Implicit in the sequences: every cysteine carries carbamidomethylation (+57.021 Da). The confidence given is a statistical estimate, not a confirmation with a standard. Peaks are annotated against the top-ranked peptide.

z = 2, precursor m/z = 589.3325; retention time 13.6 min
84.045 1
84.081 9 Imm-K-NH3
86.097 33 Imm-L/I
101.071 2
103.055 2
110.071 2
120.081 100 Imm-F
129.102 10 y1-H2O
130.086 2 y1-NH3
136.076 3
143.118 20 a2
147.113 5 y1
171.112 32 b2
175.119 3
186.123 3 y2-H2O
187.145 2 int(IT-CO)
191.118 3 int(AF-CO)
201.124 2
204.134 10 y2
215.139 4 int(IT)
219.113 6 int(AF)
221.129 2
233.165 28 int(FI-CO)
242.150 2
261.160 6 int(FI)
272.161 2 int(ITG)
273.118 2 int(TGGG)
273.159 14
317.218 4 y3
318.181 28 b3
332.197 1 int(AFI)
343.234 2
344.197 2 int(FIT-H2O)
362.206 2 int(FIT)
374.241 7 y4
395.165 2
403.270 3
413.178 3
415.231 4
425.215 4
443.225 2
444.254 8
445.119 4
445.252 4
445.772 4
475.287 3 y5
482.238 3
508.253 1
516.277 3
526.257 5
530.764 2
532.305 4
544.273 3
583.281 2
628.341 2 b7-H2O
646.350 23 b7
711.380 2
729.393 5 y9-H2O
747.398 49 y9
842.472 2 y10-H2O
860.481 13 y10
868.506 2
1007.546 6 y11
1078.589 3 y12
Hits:
  VAFITGGGTGLGK, probability 99%
Theoretical neutral mass: 1176.6503 Da | Precursor error: +0.1 ppm | Share of listed intensity explained: 81% | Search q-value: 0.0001 | Protein match: 2,4-dienoyl-CoA reductase [(3E)-enoyl-CoA-producing], mitochondrial (DECR1, Q16698) | Residues: 61-73 | Species: Homo sapiens | Precursor neutral mass: 1176.650 Da | Residues whose order the peaks leave open: T5-G7

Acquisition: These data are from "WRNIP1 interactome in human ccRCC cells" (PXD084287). The sample analysed here came from Homo sapiens. MG132-treated (6 h) 786-O cells lysed in NETN buffer; anti-WRNIP1 immunoprecipitation with protein A/G beads; SDS-PAGE, in-gel trypsin digestion; nanoLC (EASY-nLC 1000) on Q Exactive. Conditions of this sample: strain: 786-O; material: cell lysate immunoprecipitate; health: clear cell renal cell carcinoma; treatment: MG132; time: 6 h; extract: anti-WRNIP1 immunoprecipitation. Cleavage enzyme: trypsin. Instrument: Q Exactive HF (fragmentation by HCD).